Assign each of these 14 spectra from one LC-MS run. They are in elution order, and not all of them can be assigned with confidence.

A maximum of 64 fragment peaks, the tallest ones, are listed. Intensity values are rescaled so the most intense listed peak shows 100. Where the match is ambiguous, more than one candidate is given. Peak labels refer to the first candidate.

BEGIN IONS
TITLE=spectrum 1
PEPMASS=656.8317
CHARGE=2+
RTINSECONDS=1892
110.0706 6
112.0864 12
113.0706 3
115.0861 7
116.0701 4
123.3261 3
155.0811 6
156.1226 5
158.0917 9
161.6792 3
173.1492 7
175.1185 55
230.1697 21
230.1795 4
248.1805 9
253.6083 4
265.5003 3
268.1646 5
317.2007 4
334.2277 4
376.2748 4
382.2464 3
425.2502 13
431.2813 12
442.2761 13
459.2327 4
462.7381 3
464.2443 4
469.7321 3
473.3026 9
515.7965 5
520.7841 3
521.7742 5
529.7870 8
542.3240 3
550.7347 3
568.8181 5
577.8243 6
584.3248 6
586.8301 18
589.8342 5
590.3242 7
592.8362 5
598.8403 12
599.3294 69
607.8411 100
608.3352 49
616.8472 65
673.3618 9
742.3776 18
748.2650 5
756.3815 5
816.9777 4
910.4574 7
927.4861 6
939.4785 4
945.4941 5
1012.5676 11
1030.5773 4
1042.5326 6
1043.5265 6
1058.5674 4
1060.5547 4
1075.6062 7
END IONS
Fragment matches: {"175.12": "y1", "442.28": "y4", "673.36": "y7", "317.20": "b1", "473.30": "b2", "158.09": "y1-17", "425.25": "y4-17", "742.38": "y8-98", "542.32": "b3-98", "927.49": "b8-98", "464.24": "b8-98^2+", "520.78": "b9-98^2+", "607.84": "parent-98^2+", "268.16": "PGL internal", "112.09": "immonium R-17", "230.17": "tag ion"}
Candidates, best first:
#1 (tmt)-SRS(ph)GSSPGLR, probability 90%
#2 (tmt)-SRSGSS(ph)PGLR, probability 5%
Mods: a TMT 6/10/11-plex tag on the N-terminus and phosphorylation on S3
Theoretical neutral mass: 1311.6499 Da
Explained intensity: 39%
Organism: Homo sapiens
Measured neutral mass: 1311.649 Da

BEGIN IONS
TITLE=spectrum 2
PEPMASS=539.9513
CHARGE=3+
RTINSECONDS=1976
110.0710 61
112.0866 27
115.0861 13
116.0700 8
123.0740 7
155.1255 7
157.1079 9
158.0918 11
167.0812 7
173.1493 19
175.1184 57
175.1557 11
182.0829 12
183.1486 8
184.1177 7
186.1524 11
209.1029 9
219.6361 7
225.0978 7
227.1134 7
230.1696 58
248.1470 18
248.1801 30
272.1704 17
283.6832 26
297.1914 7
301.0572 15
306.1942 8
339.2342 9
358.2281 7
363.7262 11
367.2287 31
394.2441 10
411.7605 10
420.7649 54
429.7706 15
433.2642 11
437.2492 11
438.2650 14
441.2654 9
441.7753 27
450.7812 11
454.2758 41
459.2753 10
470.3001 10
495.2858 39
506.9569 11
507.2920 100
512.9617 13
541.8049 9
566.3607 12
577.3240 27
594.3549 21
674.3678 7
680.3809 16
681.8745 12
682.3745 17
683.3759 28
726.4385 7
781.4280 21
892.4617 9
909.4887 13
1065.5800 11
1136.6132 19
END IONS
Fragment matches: {"175.12": "y1", "367.23": "b1", "184.12": "b1^2+", "438.27": "b2", "219.64": "b2^2+", "495.29": "b3", "248.15": "b3^2+", "594.35": "b4", "157.11": "y1-18", "158.09": "y1-17", "454.28": "y4-98", "541.80": "y10-98^2+", "577.32": "y11-98^2+", "339.23": "a1", "566.36": "a4", "507.29": "parent-98^3+", "110.07": "immonium H", "112.09": "immonium R-17", "230.17": "tag ion"}
Candidates, best first:
#1 (tmt)-HAGVQTSRPIS(ph)R, probability 95%
Mods: a TMT 6/10/11-plex tag on the N-terminus and phosphorylation on S11
Theoretical neutral mass: 1616.8351 Da
Explained intensity: 48%
Organism: Homo sapiens
Measured neutral mass: 1616.832 Da

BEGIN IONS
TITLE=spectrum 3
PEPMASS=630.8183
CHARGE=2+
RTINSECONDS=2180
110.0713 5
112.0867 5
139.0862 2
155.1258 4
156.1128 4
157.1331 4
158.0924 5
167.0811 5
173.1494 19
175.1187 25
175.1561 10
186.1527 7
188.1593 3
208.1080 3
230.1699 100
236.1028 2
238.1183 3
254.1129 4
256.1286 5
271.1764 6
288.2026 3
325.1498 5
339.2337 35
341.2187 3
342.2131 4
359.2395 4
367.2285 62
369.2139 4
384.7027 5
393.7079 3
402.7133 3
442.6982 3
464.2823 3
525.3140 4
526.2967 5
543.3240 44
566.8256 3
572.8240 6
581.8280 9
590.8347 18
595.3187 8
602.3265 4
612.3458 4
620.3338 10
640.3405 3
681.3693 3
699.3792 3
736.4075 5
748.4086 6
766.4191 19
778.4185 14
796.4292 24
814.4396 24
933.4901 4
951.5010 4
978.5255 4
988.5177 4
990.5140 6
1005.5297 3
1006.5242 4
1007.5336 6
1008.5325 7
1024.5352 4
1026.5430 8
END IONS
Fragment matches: {"175.12": "y1", "288.20": "y2", "359.24": "y3", "543.32": "y5", "367.23": "b1", "464.28": "b2", "158.09": "y1-17", "271.18": "y2-17", "342.21": "y3-17", "525.31": "y5-18", "526.30": "y5-17", "612.35": "y6-98", "699.38": "y7-98", "796.43": "y8-98", "620.33": "b4-98", "402.71": "b6-98^2+", "442.70": "b6-18^2+", "339.23": "a1", "581.83": "parent-98^2+", "238.12": "PSA-18 internal", "256.13": "PSA internal", "369.21": "PSAL internal", "110.07": "immonium H", "112.09": "immonium R-17", "230.17": "tag ion"}
Candidates, best first:
#1 (tmt)-HPSS(ph)PSALR, probability 95%
Mods: a TMT 6/10/11-plex tag on the N-terminus and phosphorylation on S4
Theoretical neutral mass: 1259.6226 Da
Explained intensity: 60%
Organism: Homo sapiens
Measured neutral mass: 1259.622 Da

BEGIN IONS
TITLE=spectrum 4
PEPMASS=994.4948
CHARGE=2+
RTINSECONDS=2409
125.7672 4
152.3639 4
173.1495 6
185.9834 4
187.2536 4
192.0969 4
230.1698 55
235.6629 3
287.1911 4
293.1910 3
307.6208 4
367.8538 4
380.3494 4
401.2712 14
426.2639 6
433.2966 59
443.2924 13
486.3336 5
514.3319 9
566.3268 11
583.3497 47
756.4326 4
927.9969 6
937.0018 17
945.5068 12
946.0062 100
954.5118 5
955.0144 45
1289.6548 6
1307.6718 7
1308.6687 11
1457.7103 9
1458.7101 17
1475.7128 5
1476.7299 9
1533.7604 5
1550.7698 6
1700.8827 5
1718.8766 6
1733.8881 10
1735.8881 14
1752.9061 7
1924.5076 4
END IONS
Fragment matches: {"433.30": "y2", "1307.67": "y12", "287.19": "b1", "443.29": "b2", "514.33": "b3", "1289.65": "y12-18", "426.26": "b2-17", "583.35": "b4-98", "1457.71": "b14-98", "486.33": "a3", "945.51": "parent-98^2+", "230.17": "tag ion", "1308.67": "y12 iso1"}
Candidates, best first:
#1 (tmt)-GRAS(ph)PGGVSTSSSDGK(tmt), probability 80%
Measured neutral mass: 1986.975 Da

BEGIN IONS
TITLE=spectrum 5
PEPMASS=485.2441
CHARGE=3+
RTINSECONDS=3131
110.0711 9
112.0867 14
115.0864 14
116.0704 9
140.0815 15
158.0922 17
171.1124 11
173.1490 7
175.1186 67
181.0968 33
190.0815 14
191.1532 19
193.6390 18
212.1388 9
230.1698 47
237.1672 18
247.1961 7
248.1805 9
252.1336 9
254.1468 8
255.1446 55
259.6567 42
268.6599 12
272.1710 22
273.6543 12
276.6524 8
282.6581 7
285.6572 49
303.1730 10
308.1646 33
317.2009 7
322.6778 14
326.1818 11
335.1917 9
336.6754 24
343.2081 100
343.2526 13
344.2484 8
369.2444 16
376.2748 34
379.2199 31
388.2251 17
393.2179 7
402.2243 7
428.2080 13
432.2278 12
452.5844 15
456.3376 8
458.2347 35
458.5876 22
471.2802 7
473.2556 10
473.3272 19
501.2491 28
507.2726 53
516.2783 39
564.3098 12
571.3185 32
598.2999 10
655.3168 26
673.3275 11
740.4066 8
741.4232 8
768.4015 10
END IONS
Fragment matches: {"175.12": "y1", "272.17": "y2", "343.21": "y3", "458.23": "y4", "571.32": "y5", "741.42": "y7", "193.64": "b1^2+", "273.65": "b2^2+", "158.09": "y1-17", "255.14": "y2-17", "326.18": "y3-17", "308.16": "b3-98^2+", "336.68": "b4-98^2+", "393.22": "b5-98^2+", "507.27": "b7-98^2+", "452.58": "parent-98^3+", "112.09": "immonium R-17", "230.17": "tag ion"}
Candidates, best first:
#1 (tmt)-RC(cam)S(ph)GLLDAPR, probability 99%
Mods: a TMT 6/10/11-plex tag on the N-terminus, carbamidomethylation on C2 and phosphorylation on S3
Theoretical neutral mass: 1452.7111 Da
Explained intensity: 44%
Organism: Homo sapiens
Measured neutral mass: 1452.710 Da

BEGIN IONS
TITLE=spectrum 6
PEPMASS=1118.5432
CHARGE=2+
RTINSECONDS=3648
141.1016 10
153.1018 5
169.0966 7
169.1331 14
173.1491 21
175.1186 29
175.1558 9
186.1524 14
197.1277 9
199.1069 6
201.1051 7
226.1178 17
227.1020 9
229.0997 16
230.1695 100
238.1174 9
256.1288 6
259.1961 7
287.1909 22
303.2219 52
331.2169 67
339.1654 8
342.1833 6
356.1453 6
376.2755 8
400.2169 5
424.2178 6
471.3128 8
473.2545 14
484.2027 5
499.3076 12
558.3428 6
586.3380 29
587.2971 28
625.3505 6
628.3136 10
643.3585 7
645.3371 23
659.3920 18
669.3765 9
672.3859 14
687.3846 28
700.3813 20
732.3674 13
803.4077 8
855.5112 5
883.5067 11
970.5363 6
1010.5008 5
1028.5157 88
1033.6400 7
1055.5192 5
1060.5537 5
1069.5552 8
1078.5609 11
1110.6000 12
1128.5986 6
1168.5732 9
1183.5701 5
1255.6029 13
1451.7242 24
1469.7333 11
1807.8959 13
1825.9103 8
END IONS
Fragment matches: {"175.12": "y1", "645.34": "y5", "732.37": "y6", "803.41": "y7", "1028.52": "y9", "331.22": "b1", "499.31": "b3", "586.34": "b4", "687.38": "b5", "883.51": "b7", "970.54": "b8", "400.22": "y3-17", "628.31": "y5-17", "1010.50": "y9-18", "1168.57": "y11-98", "1255.60": "y12-98", "1451.72": "y14-98", "1807.90": "y18-98", "669.38": "b5-18", "1110.60": "b10-98", "303.22": "a1", "471.31": "a3", "558.34": "a4", "659.39": "a5", "855.51": "a7", "1069.56": "parent-98^2+", "141.10": "PA-28 internal", "169.10": "PA internal", "169.13": "PV-28 internal", "197.13": "PV internal", "199.11": "TP internal", "201.11": "PM-28 internal", "226.12": "PQ internal", "229.10": "PM internal", "238.12": "PAS-18 internal", "256.13": "PAS internal", "342.18": "PMI internal", "230.17": "tag ion"}
Candidates, best first:
#1 (tmt)-TPASTPVSGT(ph)PQASPMIER, probability 99%
Mods: a TMT 6/10/11-plex tag on the N-terminus and phosphorylation on T10
Theoretical neutral mass: 2235.0809 Da
Explained intensity: 73%
Organism: Homo sapiens
Measured neutral mass: 2235.072 Da

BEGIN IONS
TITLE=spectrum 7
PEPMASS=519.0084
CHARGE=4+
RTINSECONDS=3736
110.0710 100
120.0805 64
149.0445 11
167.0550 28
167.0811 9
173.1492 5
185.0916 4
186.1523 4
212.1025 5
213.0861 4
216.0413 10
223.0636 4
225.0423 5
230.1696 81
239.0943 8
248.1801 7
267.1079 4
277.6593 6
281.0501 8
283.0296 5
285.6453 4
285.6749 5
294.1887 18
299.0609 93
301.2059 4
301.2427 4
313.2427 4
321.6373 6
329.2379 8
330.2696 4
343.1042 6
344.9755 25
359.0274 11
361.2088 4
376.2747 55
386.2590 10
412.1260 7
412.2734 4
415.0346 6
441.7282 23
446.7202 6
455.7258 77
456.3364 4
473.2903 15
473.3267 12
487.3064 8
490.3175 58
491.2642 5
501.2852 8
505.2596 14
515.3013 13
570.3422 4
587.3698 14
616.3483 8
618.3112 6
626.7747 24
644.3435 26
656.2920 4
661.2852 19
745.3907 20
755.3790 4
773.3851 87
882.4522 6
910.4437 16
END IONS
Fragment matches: {"376.27": "y1", "490.32": "y2", "587.37": "y3", "294.19": "y3^2+", "329.24": "b1", "386.26": "b2", "515.30": "b3", "644.34": "b4", "773.39": "b5", "910.44": "b6", "455.73": "b6^2+", "505.26": "b7^2+", "626.77": "b8^2+", "473.29": "y2-17", "570.34": "y3-17", "285.67": "y3-17^2+", "755.38": "b5-18", "446.72": "b6-18^2+", "661.29": "b9-18^2+", "301.24": "a1", "487.31": "a3", "616.35": "a4", "745.39": "a5", "882.45": "a6", "212.10": "PN internal", "267.11": "EH internal", "343.10": "VY(ph) internal", "110.07": "immonium H", "120.08": "immonium F", "216.04": "immonium Y(ph)", "230.17": "tag ion"}
Candidates, best first:
#1 (tmt)-VGEEEHVY(ph)SFPNK(tmt), probability 95%
Mods: a TMT 6/10/11-plex tag on the N-terminus, phosphorylation on Y8 and a TMT 6/10/11-plex tag on K13
Theoretical neutral mass: 2072.0022 Da
Explained intensity: 70%
Organism: Homo sapiens
Measured neutral mass: 2072.004 Da

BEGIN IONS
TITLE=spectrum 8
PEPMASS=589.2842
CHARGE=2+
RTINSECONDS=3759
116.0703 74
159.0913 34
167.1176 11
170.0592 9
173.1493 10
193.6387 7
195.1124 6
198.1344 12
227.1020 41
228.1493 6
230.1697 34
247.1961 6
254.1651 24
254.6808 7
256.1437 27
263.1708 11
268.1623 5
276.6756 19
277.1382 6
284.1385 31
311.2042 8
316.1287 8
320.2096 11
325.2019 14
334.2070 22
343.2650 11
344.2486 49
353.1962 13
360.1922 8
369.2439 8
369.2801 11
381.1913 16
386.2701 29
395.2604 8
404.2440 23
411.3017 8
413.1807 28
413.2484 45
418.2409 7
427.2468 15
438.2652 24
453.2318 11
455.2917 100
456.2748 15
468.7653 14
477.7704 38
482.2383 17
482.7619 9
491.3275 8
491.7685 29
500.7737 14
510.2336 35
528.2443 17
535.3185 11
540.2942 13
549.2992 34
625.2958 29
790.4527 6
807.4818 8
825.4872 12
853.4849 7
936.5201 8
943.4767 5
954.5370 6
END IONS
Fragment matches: {"116.07": "y1", "528.24": "y4", "625.30": "y5", "386.27": "b1", "227.10": "y2-18", "413.18": "y3-18", "510.23": "y4-18", "455.29": "b2-98", "325.20": "b4-98^2+", "418.24": "b5-98^2+", "482.76": "b6-98^2+", "540.29": "parent-98^2+", "381.19": "PPW internal", "159.09": "immonium W", "230.17": "tag ion"}
Candidates, best first:
#1 (tmt)-RS(ph)PPWEP, probability 99%
Mods: a TMT 6/10/11-plex tag on the N-terminus and phosphorylation on S2
Theoretical neutral mass: 1176.5532 Da
Explained intensity: 40%
Organism: Homo sapiens
Measured neutral mass: 1176.554 Da

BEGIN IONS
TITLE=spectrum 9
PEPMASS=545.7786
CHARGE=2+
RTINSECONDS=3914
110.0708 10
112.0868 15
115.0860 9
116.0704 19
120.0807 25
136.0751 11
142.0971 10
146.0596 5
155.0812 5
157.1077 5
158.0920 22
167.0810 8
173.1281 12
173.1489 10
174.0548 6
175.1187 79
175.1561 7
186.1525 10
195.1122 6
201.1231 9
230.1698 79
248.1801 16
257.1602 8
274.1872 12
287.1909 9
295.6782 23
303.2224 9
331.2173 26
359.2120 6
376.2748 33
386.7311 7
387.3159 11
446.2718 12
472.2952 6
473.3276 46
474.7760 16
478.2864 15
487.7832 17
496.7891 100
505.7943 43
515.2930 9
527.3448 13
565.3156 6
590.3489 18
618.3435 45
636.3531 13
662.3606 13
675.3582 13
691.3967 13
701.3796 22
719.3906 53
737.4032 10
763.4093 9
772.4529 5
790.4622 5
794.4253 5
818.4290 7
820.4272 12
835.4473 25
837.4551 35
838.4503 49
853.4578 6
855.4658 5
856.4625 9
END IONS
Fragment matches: {"175.12": "y1", "274.19": "y2", "331.22": "b1", "478.29": "b2", "565.32": "b3", "636.35": "b4", "157.11": "y1-18", "158.09": "y1-17", "257.16": "y2-17", "515.29": "y5-98", "662.36": "y6-98", "618.34": "b4-18", "719.39": "b5-98", "303.22": "a1", "496.79": "parent-98^2+", "112.09": "immonium R-17", "120.08": "immonium F", "230.17": "tag ion"}
Candidates, best first:
#1 (tmt)-TFSAT(ph)VR, probability 85%
#2 (tmt)-TFS(ph)ATVR, probability 15%
Mods: a TMT 6/10/11-plex tag on the N-terminus and phosphorylation on T5
Theoretical neutral mass: 1089.5423 Da
Explained intensity: 45%
Organism: Homo sapiens
Measured neutral mass: 1089.543 Da

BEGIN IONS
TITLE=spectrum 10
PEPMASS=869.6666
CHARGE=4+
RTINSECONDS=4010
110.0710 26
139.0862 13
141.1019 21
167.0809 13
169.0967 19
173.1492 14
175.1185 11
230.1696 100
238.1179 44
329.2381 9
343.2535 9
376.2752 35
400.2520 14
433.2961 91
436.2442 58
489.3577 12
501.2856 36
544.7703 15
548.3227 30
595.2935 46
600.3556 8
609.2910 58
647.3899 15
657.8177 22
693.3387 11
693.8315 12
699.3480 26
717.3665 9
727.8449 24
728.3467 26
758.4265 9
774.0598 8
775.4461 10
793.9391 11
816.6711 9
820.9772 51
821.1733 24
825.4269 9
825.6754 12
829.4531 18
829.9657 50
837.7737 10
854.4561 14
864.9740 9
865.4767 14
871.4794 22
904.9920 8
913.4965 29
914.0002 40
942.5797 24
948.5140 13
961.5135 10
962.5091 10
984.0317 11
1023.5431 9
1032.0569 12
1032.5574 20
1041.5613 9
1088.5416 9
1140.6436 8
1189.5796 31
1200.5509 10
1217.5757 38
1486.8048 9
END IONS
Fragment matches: {"376.28": "y1", "433.30": "y2", "548.32": "y3", "647.39": "y4", "775.45": "y5", "961.51": "y7", "343.25": "b1", "871.48": "b5", "436.24": "b5^2+", "1088.54": "b7", "544.77": "b7^2+", "1217.58": "b8", "609.29": "b8^2+", "657.82": "b9^2+", "693.34": "b10^2+", "758.43": "y5-17", "793.94": "y13-98^2+", "829.45": "y14-98^2+", "864.97": "y15-98^2+", "913.50": "y16-98^2+", "854.46": "b5-17", "1200.55": "b8-17", "727.84": "b11-98^2+", "1189.58": "a8", "141.10": "PA-28 internal", "169.10": "PA internal", "230.17": "tag ion", "728.35": "b11-98^2+ iso1", "865.48": "y15-98^2+ iso1", "914.00": "y16-98^2+ iso1", "962.51": "y7 iso1"}
Candidates, best first:
#1 (tmt)-LREQDC(cam)GEPAS(ph)PAASIS(ph)RLSGEQVDGK(tmt), probability 35%
#2 (tmt)-LREQDC(cam)GEPAS(ph)PAASISRLS(ph)GEQVDGK(tmt), probability 30%
#3 (tmt)-LREQDC(cam)GEPAS(ph)PAAS(ph)ISRLSGEQVDGK(tmt), probability 30%
Organism: Homo sapiens
Measured neutral mass: 3474.637 Da

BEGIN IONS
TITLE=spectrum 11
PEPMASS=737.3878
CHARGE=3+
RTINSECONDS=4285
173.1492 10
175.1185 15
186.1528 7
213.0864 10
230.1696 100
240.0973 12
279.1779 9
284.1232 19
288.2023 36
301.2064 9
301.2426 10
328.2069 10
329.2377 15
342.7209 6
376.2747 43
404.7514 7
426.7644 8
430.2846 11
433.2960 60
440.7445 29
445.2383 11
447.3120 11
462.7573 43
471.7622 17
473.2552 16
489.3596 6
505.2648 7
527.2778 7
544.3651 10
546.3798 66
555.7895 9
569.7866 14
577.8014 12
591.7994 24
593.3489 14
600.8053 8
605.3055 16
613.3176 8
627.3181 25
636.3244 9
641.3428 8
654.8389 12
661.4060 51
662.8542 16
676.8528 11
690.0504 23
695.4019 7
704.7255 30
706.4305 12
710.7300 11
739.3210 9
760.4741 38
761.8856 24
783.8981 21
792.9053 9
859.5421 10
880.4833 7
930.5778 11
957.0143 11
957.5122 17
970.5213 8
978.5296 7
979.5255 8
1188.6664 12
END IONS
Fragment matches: {"376.27": "y1", "433.30": "y2", "546.38": "y3", "661.41": "y4", "760.47": "y5", "859.54": "y6", "930.58": "y7", "1188.67": "y9", "329.24": "b1", "430.28": "b2", "328.21": "b4-98^2+", "462.76": "b7-98^2+", "527.28": "b8-98^2+", "591.80": "b9-98^2+", "627.32": "b10-98^2+", "676.85": "b11-98^2+", "783.90": "b13-98^2+", "301.24": "a1", "704.73": "parent-98^3+", "213.09": "PD internal", "230.17": "tag ion"}
Candidates, best first:
#1 (tmt)-VTS(ph)RGPDEEAVVDLGK(tmt), probability 95%
Mods: a TMT 6/10/11-plex tag on the N-terminus, phosphorylation on S3 and a TMT 6/10/11-plex tag on K16
Theoretical neutral mass: 2209.1397 Da
Explained intensity: 54%
Organism: Homo sapiens
Measured neutral mass: 2209.142 Da

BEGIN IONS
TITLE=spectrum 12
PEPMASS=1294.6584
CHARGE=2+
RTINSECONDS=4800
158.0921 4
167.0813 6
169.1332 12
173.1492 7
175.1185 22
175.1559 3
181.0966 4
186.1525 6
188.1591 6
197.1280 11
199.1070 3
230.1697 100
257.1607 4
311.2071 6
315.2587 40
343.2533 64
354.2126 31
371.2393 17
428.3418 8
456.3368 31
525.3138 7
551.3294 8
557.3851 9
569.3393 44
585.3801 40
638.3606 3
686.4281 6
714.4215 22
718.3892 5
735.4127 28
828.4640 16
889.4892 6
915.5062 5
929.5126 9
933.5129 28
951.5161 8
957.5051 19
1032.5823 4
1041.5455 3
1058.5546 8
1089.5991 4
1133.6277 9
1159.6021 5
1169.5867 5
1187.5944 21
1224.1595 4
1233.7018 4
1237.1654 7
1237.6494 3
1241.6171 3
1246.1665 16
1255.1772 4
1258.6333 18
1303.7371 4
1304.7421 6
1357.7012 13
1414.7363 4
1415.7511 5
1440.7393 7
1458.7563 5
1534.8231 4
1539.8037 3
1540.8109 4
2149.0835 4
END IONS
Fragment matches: {"175.12": "y1", "371.24": "y3", "569.34": "y5", "343.25": "b1", "456.34": "b2", "585.38": "b3", "714.42": "b4", "828.46": "b5", "957.51": "b6", "1058.55": "b7", "1187.59": "b8", "1258.63": "b9", "1357.70": "b10", "1458.76": "b11", "158.09": "y1-17", "257.16": "y2-17", "354.21": "y3-17", "551.33": "y5-18", "638.36": "y6-98", "735.41": "y7-98", "933.51": "y9-98", "1032.58": "y10-98", "1133.63": "y11-98", "1303.74": "y13-98", "1169.59": "b8-18", "1241.62": "b9-17", "1440.74": "b11-18", "1539.80": "b12-18", "315.26": "a1", "428.34": "a2", "557.39": "a3", "686.43": "a4", "929.51": "a6", "1159.60": "a8", "169.13": "VP-28 internal", "181.10": "PT-18 internal", "197.13": "VP internal", "199.11": "PT internal", "230.17": "tag ion", "1304.74": "y13-98 iso1", "1540.81": "b12-18 iso1"}
Candidates, best first:
#1 (tmt)-LLEENETEAVTVPTPS(ph)PTPVR, probability 98%
Mods: a TMT 6/10/11-plex tag on the N-terminus and phosphorylation on S16
Theoretical neutral mass: 2587.2985 Da
Explained intensity: 85%
Organism: Homo sapiens
Measured neutral mass: 2587.302 Da

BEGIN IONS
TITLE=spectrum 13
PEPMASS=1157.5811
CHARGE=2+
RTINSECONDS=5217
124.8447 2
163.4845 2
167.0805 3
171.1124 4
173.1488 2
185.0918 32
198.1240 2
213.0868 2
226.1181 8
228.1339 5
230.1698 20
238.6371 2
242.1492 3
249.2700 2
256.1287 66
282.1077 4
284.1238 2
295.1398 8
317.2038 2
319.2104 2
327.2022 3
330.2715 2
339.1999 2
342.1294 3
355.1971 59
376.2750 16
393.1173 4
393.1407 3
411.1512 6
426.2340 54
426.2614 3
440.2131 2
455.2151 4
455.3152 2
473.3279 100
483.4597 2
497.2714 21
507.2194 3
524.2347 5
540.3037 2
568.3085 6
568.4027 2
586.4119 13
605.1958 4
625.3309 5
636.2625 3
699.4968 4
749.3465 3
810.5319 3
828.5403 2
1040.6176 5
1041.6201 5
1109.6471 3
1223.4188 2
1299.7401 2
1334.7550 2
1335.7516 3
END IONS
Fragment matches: {"376.28": "y1", "473.33": "y2", "586.41": "y3", "699.50": "y4", "828.54": "y5", "1040.62": "y7", "185.09": "b2", "256.13": "b3", "355.20": "b4", "426.23": "b5", "497.27": "b6", "568.31": "b7", "625.33": "b8", "455.32": "y2-18", "568.40": "y3-18", "810.53": "y5-18", "1109.65": "y8-98", "1334.76": "y10-98", "167.08": "b2-18", "228.13": "a3", "327.20": "a4", "171.11": "AV internal", "198.12": "PQ-28 internal", "213.09": "PD internal", "226.12": "PQ internal", "242.15": "AAV internal", "284.12": "GEP internal", "342.13": "PDE internal", "393.12": "PQS(ph) internal", "455.22": "PDEL internal", "605.20": "PQS(ph)PD internal", "230.17": "tag ion", "1041.62": "y7 iso1", "1335.75": "y10-98 iso1"}
Candidates, best first:
#1 (ac)-AAAVAAAGAGEPQS(ph)PDELLPK(tmt), probability 99%
Mods: acetylation on the N-terminus, phosphorylation on S14 and a TMT 6/10/11-plex tag on K21
Theoretical neutral mass: 2313.1456 Da
Explained intensity: 88%
Organism: Homo sapiens
Measured neutral mass: 2313.148 Da

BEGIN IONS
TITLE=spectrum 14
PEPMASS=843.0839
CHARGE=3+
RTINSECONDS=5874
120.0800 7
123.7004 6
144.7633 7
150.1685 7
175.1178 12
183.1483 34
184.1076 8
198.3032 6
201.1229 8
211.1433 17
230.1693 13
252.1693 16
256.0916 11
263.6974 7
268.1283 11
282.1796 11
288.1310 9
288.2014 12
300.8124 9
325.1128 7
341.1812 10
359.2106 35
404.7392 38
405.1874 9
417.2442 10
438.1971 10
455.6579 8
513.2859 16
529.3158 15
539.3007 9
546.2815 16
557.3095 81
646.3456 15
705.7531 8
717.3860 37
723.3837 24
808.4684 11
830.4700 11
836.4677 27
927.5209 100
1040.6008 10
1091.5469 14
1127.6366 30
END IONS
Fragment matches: {"175.12": "y1", "288.20": "y2", "417.24": "y3", "646.35": "y5", "717.39": "y6", "830.47": "y7", "927.52": "y8", "1040.60": "y9", "1127.64": "y10", "359.21": "b1", "557.31": "b3", "539.30": "b3-18", "723.38": "b5-98", "836.47": "b6-98", "529.32": "a3", "183.15": "LP-28 internal", "201.12": "IS internal", "211.14": "LP internal", "282.18": "PIA internal", "230.17": "tag ion"}
Candidates, best first:
#1 (tmt)-EPTPS(ph)IAS(ph)DISLPIATQELR, probability 90%
Mods: a TMT 6/10/11-plex tag on the N-terminus, phosphorylation on S5 and phosphorylation on S8
Theoretical neutral mass: 2526.2223 Da
Explained intensity: 67%
Organism: Homo sapiens
Measured neutral mass: 2526.230 Da

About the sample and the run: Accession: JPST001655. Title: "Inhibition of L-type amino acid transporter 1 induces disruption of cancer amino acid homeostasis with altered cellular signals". Sample: Homo sapiens. Sample details: material: biliary tract cancer cells; strain: KKU-100; time: 15 min; extract: Fe(III)-IMAC phosphopeptide enrichment. Proteins were subjected to digestion with trypsin. These spectra were measured on Q Exactive.